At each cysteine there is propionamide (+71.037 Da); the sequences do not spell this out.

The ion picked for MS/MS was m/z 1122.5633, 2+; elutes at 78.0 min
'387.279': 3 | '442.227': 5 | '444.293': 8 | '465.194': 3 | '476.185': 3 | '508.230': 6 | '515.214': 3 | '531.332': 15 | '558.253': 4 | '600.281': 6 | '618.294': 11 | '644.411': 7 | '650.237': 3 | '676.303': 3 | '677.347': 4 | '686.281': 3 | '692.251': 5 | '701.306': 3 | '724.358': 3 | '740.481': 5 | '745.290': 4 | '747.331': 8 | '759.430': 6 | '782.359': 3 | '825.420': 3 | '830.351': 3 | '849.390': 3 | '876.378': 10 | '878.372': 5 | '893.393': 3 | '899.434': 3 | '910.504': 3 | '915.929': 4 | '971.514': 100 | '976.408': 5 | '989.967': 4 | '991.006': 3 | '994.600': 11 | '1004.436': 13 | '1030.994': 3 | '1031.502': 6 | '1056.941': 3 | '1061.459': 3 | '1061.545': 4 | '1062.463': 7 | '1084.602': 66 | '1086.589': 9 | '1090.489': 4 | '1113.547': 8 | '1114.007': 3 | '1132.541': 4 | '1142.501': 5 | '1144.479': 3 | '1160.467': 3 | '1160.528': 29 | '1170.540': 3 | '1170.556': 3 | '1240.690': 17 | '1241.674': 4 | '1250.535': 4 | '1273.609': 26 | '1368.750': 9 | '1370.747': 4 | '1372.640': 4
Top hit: ALSCTAEEQGVLPDDLSGVIR [99%]
Modified residues: only the fixed ones
Theoretical neutral mass: 2243.1104 Da
Error: +0.8 ppm
Explained intensity: 61%
Cleavages seen: 10 of 20
Source protein: Guanine nucleotide-binding protein G(i) subunit alpha-2 (GNAI2, P04899)
Position in protein: 109-129
Cleavage: one end was not made by the enzyme
Order not shown by the fragments: A1-A6, P13-D14, L16-S17, G18-R21
Ions assigned: y4 (444.293) | y6 (644.411) | y7 (759.430) | y9 (971.514) | y10 (1084.602) | y12 (1240.690) | y13 (1368.750) | b6 (618.294) | b7 (747.331) | b8 (876.378) | b9 (1004.436) | b10 (1061.459) | b11 (1160.528) | b12 (1273.609) | b6-H2O (600.281) | internal CTAE (476.185)

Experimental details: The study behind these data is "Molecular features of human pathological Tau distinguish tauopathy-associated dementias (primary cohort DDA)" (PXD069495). The analysed material came from Homo sapiens. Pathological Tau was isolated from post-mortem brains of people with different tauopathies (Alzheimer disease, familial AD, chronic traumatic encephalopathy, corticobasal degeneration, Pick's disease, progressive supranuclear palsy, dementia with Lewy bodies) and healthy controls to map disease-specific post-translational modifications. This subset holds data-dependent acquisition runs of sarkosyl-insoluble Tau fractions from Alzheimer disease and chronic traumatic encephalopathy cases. Sample details: material: cerebral cortex; clinical group: Alzheimer disease; extract: sarkosyl-insoluble fraction. Protein cleavage by trypsin. Note that the instrument was timsTOF Pro.